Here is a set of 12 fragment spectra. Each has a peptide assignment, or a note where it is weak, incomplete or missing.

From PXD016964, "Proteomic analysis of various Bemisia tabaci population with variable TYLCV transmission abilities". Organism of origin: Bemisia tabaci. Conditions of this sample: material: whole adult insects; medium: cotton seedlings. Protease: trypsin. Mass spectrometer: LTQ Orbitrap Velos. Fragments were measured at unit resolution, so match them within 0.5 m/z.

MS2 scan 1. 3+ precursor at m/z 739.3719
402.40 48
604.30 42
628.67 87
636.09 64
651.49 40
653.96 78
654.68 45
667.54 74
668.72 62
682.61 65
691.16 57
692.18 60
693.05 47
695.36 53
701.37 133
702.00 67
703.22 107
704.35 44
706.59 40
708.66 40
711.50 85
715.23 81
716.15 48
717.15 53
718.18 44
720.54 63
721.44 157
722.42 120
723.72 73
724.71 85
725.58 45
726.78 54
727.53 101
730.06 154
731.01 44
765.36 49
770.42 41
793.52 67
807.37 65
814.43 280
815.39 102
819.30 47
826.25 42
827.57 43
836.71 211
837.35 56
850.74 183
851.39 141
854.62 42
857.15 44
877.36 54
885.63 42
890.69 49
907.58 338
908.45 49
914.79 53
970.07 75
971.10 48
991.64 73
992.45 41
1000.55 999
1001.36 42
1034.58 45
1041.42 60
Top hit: SQWIN[+0.9840]SDKLTNIYEDFIK via the M+1 peak
Match probability: 65%
Other candidates: SQWINSDKLTN[+0.9840]IYEDFIK via the M+1 peak [5%]; something unlisted [30%]
Peaks accounted for, taking the likeliest candidate: 814.43 (y6) | 1041.42 (y8) | 628.67 (y10++) | 850.74 (y14++) | 907.58 (y15++) | 1000.55 (y16++) | 701.37 (b12++) | 815.39 (y6 13C)

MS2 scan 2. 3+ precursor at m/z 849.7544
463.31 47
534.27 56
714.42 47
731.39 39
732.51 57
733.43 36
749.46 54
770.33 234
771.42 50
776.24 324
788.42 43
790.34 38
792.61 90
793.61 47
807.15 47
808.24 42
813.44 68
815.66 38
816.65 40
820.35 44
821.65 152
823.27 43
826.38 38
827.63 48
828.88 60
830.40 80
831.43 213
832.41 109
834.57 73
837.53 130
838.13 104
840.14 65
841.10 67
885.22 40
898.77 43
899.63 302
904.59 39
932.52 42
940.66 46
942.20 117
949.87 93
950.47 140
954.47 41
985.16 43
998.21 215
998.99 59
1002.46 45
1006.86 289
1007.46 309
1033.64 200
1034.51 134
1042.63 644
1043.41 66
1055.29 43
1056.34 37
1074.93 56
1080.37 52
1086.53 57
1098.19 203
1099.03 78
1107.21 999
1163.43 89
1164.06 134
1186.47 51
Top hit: GYIEANTVGTILQ[+0.9840]MLGHEVSEER
Match probability: 50%
Other candidates: GYIEANTVGTILQMLGHEVSEER via the M+1 peak [35%]; something unlisted [15%]
Peaks accounted for, taking the likeliest candidate: 1186.47 (y10) | 899.63 (y16++) | 950.47 (y17++) | 1007.46 (y18++) | 1042.63 (y19++) | 1107.21 (y20++) | 1164.06 (y21++) | 463.31 (b4) | 534.27 (b5) | 749.46 (b7) | 830.40 (b8-H2O) | 831.43 (b8-NH3) | 942.20 (y8 or y17-NH3++) | 832.41 (b8-NH3 13C)

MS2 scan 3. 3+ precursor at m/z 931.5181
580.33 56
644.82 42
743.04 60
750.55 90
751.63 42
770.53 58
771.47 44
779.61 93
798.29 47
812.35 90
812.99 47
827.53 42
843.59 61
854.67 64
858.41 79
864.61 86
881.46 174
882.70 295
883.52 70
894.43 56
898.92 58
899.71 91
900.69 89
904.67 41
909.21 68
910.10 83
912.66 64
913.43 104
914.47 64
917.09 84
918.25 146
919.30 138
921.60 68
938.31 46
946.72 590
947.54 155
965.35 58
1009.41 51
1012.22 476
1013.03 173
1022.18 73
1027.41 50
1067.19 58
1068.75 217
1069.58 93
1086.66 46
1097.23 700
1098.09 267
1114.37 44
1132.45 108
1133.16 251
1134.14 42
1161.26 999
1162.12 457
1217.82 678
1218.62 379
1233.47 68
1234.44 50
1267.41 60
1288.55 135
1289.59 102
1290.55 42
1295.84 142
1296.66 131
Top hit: TVGVLGAGLMGAGIVQVSIDKGYNVIMK via the M+2 peak
Match probability: 90%
Other candidates: n/a
Peaks accounted for: 882.70 (y16++) | 918.25 (y17++) | 946.72 (y18++) | 1012.22 (y19++) | 1068.75 (y20++) | 1097.23 (y21++) | 1132.45 (y22++) | 1161.26 (y23++) | 1217.82 (y24++) | 812.35 (y24+++) | 1295.84 (y26++) | 580.33 (b7-H2O) | 881.46 (b10-H2O)

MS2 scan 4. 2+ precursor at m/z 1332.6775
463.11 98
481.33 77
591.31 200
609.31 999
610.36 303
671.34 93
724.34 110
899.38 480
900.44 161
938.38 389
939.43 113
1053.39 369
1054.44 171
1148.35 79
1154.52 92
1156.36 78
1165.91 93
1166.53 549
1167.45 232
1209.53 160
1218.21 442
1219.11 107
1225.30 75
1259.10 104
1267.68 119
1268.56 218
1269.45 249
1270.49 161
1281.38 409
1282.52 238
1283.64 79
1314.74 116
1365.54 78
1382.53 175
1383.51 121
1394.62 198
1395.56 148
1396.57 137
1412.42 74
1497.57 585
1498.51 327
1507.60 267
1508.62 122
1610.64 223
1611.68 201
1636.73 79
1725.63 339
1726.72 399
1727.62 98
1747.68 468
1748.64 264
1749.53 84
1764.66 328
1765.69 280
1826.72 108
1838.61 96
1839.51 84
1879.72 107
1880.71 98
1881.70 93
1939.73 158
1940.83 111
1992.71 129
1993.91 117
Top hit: LDANKELDQELLDIDLTDPDLHK via the M+1 peak
Match probability: 99%
Other candidates: n/a
Peaks accounted for: 609.31 (y5) | 724.34 (y6) | 938.38 (y8) | 1053.39 (y9) | 1166.53 (y10) | 1281.38 (y11) | 1394.62 (y12) | 1507.60 (y13) | 1636.73 (y14) | 1764.66 (y15) | 1879.72 (y16) | 1992.71 (y17) | 1218.21 (y21++) | 671.34 (b6) | 899.38 (b8) | 1156.36 (b10) | 1269.45 (b11) | 1382.53 (b12) | 1497.57 (b13) | 1610.64 (b14) | 1725.63 (b15) | 1838.61 (b16) | 1939.73 (b17) | 1259.10 (b22++) | 591.31 (y5-H2O) | 1148.35 (y10-H2O) | 1747.68 (y15-NH3) | 1365.54 (b12-NH3) | 610.36 (y5 13C) | 900.44 (b8 13C) | 939.43 (y8 13C) | 1054.44 (y9 13C) | 1167.45 (y10 13C) | 1270.49 (b11 13C) | 1282.52 (y11 13C) | 1383.51 (b12 13C) | 1395.56 (y12 13C) | 1498.51 (b13 13C) | 1508.62 (y13 13C) | 1611.68 (b14 13C) | 1726.72 (b15 13C) | 1748.64 (y15-NH3 13C) | 1765.69 (y15 13C) | 1839.51 (b16 13C) | 1880.71 (y16 13C) | 1940.83 (b17 13C)

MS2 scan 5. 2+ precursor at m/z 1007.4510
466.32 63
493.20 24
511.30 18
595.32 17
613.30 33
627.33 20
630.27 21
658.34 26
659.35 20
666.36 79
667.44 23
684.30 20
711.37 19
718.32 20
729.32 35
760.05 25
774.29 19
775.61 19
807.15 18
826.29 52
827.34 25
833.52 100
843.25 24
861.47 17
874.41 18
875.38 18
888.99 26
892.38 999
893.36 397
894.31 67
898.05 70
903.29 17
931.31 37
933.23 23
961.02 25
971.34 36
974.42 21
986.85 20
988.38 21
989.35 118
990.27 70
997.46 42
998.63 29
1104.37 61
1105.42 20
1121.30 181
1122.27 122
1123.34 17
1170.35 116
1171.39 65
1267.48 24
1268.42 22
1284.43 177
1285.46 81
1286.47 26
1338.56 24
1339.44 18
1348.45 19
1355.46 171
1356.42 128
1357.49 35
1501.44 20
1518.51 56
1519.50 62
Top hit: FAEFYANYDPEAEYKR via the M+1 peak
Match probability: 80%
Other candidates: FAEFYAN[+0.9840]YDPEAEYKR [20%]
Peaks accounted for, taking the likeliest candidate: 666.36 (y5) | 892.38 (y7) | 1170.35 (y9) | 1284.43 (y10) | 1355.46 (y11) | 1518.51 (y12) | 833.52 (y13++) | 729.32 (b6) | 843.25 (b7) | 1121.30 (b9) | 1267.48 (y10-NH3) | 1501.44 (y12-NH3) | 826.29 (b7-NH3) | 988.38 (b8-H2O) | 1104.37 (b9-NH3) | 630.27 (a5) | 1519.50 (a13) | 989.35 (y8-H2O or b8-NH3) | 667.44 (y5 13C) | 827.34 (b7-NH3 13C) | 893.36 (y7 13C) | 1105.42 (b9-NH3 13C) | 1122.27 (b9 13C) | 1171.39 (y9 13C) | 1268.42 (y10-NH3 13C) | 1285.46 (y10 13C) | 1356.42 (y11 13C)

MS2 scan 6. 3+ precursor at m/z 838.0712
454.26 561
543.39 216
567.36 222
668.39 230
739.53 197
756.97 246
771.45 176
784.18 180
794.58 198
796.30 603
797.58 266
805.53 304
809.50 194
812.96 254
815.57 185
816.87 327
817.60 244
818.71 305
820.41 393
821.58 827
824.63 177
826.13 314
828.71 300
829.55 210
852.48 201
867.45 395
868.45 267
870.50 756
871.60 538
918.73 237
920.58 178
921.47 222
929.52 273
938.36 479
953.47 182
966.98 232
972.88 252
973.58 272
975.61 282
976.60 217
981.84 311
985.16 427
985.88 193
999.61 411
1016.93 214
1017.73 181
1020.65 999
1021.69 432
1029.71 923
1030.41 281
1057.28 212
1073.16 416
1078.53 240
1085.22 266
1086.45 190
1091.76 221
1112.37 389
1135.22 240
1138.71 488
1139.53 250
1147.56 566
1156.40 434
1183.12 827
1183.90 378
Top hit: SLNDIDLVEINEAFAAQTLSC[+45.9877]AK via the M+1 peak
Match probability: 85%
Other candidates: something unlisted [15%]
Peaks accounted for: 454.26 (y4) | 567.36 (y5) | 668.39 (y6) | 796.30 (y7) | 867.45 (y8) | 938.36 (y9) | 756.97 (y14++) | 821.58 (y15++) | 985.16 (y18++) | 771.45 (b7) | 870.50 (b8) | 999.61 (b9) | 972.88 (b18++) | 1029.71 (b19++) | 1073.16 (b20++) | 1147.56 (b21++) | 1183.12 (b22++) | 921.47 (y9-NH3) | 852.48 (b8-H2O) | 1020.65 (b19-H2O++) | 1138.71 (b21-H2O++) | 543.39 (b5 or y10++) | 1156.40 (y11 or y21++) | 868.45 (y8 13C) | 871.60 (b8 13C)

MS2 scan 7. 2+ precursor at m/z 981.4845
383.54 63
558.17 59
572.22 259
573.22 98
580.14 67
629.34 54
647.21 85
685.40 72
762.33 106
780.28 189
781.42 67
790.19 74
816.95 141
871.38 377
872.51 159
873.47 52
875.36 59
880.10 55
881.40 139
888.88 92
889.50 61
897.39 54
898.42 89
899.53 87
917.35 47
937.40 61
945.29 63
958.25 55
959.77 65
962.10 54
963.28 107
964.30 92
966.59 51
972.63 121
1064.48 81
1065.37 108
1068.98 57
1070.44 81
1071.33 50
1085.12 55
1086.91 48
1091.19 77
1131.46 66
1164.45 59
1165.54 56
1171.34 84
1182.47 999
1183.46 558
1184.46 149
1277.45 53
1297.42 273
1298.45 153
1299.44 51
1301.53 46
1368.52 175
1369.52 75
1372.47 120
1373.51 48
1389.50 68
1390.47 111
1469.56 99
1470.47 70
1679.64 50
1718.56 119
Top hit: TVEYTADPVN[+0.9840]GFNAVVHK
Match probability: 95%
Other candidates: n/a
Peaks accounted for: 871.38 (y8) | 1182.47 (y11) | 1297.42 (y12) | 1368.52 (y13) | 1469.56 (y14) | 816.95 (y15++) | 881.40 (y16++) | 780.28 (b7) | 1164.45 (y11-H2O) | 647.21 (b6-H2O) | 762.33 (b7-H2O) | 958.25 (b9-H2O) | 1131.46 (b11-NH3) | 1277.45 (b12-H2O) | 972.63 (prec-H2O++) | 781.42 (b7 13C) | 872.51 (y8 13C) | 1183.46 (y11 13C) | 1298.45 (y12 13C) | 1369.52 (y13 13C) | 1470.47 (y14 13C)

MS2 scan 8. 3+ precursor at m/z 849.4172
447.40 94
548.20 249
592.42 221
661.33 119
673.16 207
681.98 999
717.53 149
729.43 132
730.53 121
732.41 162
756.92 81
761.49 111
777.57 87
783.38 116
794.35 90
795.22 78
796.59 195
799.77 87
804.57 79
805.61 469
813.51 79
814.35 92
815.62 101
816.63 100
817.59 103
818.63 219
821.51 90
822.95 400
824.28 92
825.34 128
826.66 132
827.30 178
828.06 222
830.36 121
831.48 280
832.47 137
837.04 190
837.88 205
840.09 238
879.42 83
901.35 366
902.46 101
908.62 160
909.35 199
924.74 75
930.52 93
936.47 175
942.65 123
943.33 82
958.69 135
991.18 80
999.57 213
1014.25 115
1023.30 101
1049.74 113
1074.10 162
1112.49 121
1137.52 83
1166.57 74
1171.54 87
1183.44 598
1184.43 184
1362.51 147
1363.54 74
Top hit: APVNTFVGDPNAPQNSGFAITGENK via the M+1 peak
Match probability: 99%
Other candidates: n/a
Peaks accounted for: 548.20 (y5) | 661.33 (y6) | 732.41 (y7) | 879.42 (y8) | 936.47 (y9) | 1023.30 (y10) | 1137.52 (y11) | 1362.51 (y13) | 681.98 (y13++) | 717.53 (y14++) | 822.95 (y16++) | 909.35 (y18++) | 958.69 (y19++) | 729.43 (b7) | 901.35 (b9) | 1112.49 (b11) | 1183.44 (b12) | 592.42 (b12++) | 805.61 (b16++) | 999.57 (b20++) | 1166.57 (b12-NH3) | 902.46 (b9 13C) | 1184.43 (b12 13C) | 1363.54 (y13 13C)

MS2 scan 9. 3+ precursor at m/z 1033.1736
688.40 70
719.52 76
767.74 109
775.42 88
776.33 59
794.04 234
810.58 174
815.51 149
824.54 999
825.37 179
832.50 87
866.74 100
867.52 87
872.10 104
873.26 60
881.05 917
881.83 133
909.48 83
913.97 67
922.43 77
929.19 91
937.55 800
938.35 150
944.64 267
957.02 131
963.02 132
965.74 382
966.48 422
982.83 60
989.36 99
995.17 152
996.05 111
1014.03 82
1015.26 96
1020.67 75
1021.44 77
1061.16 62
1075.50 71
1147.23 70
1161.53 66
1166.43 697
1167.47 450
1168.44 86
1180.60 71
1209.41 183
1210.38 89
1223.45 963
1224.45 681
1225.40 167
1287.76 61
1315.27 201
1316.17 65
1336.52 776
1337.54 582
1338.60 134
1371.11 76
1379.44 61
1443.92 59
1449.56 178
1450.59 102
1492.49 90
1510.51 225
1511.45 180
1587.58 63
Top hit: LPEQGSSHEEDTTVHIIGPFFSVQSAQR via the M+1 peak
Match probability: 99%
Other candidates: n/a
Peaks accounted for: 922.43 (y8) | 1166.43 (y10) | 1223.45 (y11) | 1336.52 (y12) | 1449.56 (y13) | 794.04 (y14++) | 944.64 (y17++) | 1315.27 (y24++) | 995.17 (y27+++) | 1209.41 (b11) | 1510.51 (b14) | 824.54 (b15++) | 881.05 (b16++) | 937.55 (b17++) | 965.74 (b18++) | 1161.53 (b21++) | 1492.49 (b14-H2O or y27++) | 1167.47 (y10 13C) | 1210.38 (b11 13C) | 1224.45 (y11 13C) | 1337.54 (y12 13C) | 1450.59 (y13 13C) | 1511.45 (b14 13C)

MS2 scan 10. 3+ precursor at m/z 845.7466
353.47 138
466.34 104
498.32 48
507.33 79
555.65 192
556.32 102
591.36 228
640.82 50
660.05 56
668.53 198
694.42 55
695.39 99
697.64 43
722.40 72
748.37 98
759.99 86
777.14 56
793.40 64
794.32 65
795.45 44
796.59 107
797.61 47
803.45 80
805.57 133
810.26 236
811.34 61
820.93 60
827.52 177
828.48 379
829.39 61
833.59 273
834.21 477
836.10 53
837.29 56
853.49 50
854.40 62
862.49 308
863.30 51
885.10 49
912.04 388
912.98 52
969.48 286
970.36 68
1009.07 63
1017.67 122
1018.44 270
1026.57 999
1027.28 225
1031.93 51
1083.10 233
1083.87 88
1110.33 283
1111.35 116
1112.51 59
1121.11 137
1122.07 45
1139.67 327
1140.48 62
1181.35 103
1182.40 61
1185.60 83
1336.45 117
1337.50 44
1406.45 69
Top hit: QQLINDVNNTNVAPHQQSQEEK via the M+1 peak
Match probability: 99%
Other candidates: n/a
Peaks accounted for: 748.37 (y6) | 507.33 (y8++) | 1110.33 (y9) | 1181.35 (y10) | 591.36 (y10++) | 805.57 (y14++) | 862.49 (y15++) | 912.04 (y16++) | 969.48 (y17++) | 1026.57 (y18++) | 1083.10 (y19++) | 1139.67 (y20++) | 796.59 (y14-H2O++) | 853.49 (y15-H2O++) | 1017.67 (y18-H2O++) | 466.34 (b4-NH3) | 694.42 (b6-H2O) | 695.39 (b6-NH3) | 793.40 (b7-H2O) | 794.32 (b7-NH3) | 668.53 (b12-H2O++) | 820.93 (b15-H2O++) | 885.10 (b16-H2O++) | 1121.11 (b20-H2O++) | 1185.60 (b21-H2O++) | 1111.35 (y9 13C) | 1182.40 (y10 13C)

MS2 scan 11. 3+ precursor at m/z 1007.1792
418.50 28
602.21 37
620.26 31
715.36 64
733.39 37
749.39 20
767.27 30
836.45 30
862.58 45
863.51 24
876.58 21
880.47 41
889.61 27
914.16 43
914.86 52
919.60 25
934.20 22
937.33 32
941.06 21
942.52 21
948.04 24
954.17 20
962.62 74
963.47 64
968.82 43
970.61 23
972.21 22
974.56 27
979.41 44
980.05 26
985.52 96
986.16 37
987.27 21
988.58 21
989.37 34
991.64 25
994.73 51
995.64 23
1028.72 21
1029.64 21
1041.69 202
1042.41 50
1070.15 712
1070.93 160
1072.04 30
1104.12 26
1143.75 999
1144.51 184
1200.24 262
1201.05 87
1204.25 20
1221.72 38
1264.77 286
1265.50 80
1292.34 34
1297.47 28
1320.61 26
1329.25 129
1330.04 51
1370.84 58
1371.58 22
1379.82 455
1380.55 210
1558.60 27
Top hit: IM[+15.9949]TEEIFGPVLTIYVYEDKDLDSALK via the M+1 peak
Match probability: 90%
Other candidates: n/a
Peaks accounted for: 889.61 (y8) | 836.45 (y14++) | 1041.69 (y18++) | 1070.15 (y19++) | 1143.75 (y20++) | 1200.24 (y21++) | 1264.77 (y22++) | 1329.25 (y23++) | 1379.82 (y24++) | 620.26 (b5) | 733.39 (b6) | 880.47 (b7) | 937.33 (b8) | 1380.55 (b24++) | 602.21 (b5-H2O) | 715.36 (b6-H2O)

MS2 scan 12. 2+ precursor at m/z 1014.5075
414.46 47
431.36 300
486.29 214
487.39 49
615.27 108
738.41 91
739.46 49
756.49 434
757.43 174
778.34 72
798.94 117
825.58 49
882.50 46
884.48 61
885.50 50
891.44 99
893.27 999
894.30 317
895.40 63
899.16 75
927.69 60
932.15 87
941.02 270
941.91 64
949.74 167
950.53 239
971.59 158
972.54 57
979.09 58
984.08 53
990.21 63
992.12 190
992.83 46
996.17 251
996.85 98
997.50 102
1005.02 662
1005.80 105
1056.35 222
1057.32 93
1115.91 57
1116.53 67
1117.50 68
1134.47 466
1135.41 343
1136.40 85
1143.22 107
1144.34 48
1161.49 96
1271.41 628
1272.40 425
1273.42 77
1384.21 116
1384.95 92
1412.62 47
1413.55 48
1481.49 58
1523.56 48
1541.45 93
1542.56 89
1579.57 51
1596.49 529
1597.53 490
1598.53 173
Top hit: TRIDEYDYSKPLDGQVK via the M+1 peak
Match probability: 99%
Other candidates: n/a
Peaks accounted for: 431.36 (y4) | 756.49 (y7) | 884.48 (y8) | 971.59 (y9) | 1134.47 (y10) | 1412.62 (y12) | 1541.45 (y13) | 615.27 (b5) | 778.34 (b6) | 893.27 (b7) | 1056.35 (b8) | 1143.22 (b9) | 1271.41 (b10) | 1481.49 (b12) | 1596.49 (b13) | 798.94 (b13++) | 891.44 (b15++) | 941.02 (b16++) | 738.41 (y7-H2O) | 1116.53 (y10-H2O) | 1117.50 (y10-NH3) | 1523.56 (y13-H2O) | 1579.57 (b13-NH3) | 486.29 (b4 or y9++) | 1005.02 (prec-H2O++) | 739.46 (y7-H2O 13C) | 757.43 (y7 13C) | 894.30 (b7 13C) | 972.54 (y9 13C) | 1057.32 (b8 13C) | 1135.41 (y10 13C) | 1144.34 (b9 13C) | 1272.40 (b10 13C) | 1413.55 (y12 13C) | 1542.56 (y13 13C) | 1597.53 (b13 13C)